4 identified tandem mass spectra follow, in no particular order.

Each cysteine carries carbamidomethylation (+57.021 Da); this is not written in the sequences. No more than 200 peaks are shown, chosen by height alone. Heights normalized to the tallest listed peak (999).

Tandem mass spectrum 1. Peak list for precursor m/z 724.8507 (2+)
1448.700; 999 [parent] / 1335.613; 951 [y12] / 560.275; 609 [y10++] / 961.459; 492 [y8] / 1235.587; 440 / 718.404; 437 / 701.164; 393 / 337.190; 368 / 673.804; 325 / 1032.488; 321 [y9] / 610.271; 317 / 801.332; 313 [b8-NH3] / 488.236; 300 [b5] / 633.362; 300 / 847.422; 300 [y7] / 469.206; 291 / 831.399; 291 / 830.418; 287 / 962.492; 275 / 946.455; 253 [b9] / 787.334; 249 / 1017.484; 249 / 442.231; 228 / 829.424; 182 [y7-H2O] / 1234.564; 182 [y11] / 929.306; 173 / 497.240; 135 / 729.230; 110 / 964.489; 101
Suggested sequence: ITDSANESKDNVR
Certainty: 0.99
Mass error: -2.4 ppm | Bonds covered: 7 of 12

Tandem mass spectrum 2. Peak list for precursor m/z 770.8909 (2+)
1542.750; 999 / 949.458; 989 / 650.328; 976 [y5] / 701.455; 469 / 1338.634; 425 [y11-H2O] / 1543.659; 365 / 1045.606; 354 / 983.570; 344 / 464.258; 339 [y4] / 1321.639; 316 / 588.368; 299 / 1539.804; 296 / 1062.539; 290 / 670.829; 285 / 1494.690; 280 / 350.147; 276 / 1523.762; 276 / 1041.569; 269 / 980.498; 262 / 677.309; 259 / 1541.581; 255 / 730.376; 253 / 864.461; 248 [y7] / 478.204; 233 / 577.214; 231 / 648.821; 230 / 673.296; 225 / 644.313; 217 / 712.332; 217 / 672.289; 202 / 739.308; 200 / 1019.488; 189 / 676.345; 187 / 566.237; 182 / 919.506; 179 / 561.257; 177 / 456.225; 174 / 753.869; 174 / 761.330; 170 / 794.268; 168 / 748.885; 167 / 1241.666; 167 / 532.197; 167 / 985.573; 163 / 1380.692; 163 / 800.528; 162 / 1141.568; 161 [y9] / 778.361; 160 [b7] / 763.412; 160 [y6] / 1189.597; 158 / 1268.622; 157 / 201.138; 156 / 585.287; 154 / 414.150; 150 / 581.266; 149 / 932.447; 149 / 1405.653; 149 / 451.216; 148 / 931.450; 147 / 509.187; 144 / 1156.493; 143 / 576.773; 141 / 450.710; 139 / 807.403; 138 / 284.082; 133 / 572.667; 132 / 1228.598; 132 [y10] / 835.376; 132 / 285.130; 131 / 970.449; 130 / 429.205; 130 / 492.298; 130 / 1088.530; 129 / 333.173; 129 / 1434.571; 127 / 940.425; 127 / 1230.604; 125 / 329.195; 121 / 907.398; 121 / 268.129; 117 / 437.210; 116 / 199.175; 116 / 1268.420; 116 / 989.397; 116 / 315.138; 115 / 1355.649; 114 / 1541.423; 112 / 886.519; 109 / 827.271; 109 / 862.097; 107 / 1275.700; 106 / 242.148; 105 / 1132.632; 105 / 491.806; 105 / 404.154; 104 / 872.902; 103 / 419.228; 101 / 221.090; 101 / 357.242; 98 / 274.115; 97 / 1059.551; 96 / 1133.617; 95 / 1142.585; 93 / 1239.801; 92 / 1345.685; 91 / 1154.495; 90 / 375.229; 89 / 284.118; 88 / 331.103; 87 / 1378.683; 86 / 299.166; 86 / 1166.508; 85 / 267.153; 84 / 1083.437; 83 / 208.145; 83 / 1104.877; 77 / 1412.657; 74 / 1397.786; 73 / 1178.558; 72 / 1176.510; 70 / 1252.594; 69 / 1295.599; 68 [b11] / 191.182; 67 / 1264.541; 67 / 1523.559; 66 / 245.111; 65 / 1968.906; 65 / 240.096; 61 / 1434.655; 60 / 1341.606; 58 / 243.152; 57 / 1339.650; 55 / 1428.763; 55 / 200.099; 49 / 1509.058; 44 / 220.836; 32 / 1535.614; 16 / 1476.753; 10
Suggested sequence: IAQSYNTIWSMVK
Certainty: 0.90
Mass error: -5.4 ppm | Bonds covered: 7 of 12

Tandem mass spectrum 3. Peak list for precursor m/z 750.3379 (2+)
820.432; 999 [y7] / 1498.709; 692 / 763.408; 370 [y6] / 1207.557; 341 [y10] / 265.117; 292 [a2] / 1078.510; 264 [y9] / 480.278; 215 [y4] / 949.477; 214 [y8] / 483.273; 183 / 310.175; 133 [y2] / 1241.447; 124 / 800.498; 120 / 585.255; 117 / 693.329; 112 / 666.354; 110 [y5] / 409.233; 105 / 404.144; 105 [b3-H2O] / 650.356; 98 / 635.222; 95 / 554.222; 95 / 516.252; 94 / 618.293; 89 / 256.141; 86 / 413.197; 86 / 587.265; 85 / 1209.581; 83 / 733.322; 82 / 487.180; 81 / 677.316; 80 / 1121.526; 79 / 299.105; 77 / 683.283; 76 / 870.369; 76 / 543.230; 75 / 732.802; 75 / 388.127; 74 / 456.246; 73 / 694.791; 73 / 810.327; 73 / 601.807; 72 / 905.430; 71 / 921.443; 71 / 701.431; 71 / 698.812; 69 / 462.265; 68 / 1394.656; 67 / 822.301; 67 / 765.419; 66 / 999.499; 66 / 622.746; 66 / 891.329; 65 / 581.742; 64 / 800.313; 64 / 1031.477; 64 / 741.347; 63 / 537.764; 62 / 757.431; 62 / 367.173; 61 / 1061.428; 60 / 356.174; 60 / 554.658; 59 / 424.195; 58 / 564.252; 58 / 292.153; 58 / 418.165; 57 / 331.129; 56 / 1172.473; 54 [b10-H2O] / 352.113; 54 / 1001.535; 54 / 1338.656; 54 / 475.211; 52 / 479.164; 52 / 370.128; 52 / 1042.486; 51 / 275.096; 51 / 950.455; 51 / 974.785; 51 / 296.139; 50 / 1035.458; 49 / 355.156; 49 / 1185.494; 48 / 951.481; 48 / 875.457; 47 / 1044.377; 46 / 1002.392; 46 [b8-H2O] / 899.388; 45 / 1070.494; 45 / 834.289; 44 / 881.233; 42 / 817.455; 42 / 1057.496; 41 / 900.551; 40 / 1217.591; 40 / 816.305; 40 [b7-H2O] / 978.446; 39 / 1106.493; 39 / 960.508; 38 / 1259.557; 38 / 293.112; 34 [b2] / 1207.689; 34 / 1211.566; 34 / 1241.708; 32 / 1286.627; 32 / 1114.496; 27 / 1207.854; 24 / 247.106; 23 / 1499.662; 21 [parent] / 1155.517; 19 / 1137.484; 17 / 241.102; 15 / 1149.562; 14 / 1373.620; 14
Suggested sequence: EYEEEGPWAVYK
Certainty: 0.99
Mass error: -0.3 ppm | Bonds covered: 8 of 11

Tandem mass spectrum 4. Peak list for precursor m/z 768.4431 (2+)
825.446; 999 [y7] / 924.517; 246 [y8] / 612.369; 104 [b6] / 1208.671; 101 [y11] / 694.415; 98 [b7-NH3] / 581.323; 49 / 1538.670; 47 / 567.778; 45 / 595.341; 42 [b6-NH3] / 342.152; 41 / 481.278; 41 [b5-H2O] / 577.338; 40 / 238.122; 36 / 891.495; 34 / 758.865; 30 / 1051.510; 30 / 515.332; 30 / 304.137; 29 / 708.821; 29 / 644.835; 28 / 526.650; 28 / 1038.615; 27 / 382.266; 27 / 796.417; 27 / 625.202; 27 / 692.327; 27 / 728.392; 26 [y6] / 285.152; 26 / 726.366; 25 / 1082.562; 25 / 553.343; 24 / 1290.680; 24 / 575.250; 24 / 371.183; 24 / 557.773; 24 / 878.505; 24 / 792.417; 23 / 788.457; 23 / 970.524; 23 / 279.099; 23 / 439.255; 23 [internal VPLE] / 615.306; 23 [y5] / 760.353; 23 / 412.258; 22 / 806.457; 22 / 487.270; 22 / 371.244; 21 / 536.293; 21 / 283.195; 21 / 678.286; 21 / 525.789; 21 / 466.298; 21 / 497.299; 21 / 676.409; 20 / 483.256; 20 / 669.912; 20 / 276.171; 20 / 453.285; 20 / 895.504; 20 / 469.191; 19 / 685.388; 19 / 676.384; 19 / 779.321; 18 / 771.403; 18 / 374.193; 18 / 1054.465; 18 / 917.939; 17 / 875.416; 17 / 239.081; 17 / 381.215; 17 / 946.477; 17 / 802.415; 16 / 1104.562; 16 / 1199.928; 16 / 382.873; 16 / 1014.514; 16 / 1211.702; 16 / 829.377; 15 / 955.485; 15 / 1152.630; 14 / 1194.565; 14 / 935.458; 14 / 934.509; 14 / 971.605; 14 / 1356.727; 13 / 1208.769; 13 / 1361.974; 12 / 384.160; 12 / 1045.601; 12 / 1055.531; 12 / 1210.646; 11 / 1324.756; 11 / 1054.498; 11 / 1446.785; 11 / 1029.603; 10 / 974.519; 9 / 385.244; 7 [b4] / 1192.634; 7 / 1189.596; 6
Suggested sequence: TLLGNLVPLEVPDR
Certainty: 0.90
Mass error: -0.2 ppm | Bonds covered: 6 of 13

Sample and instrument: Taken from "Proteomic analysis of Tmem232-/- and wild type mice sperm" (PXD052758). organism=Mus musculus. The digestion used trypsin. Which instrument? timsTOF Pro. These are deconvoluted peaks, so an ion of higher charge, the precursor included, can appear at its 1+ m/z.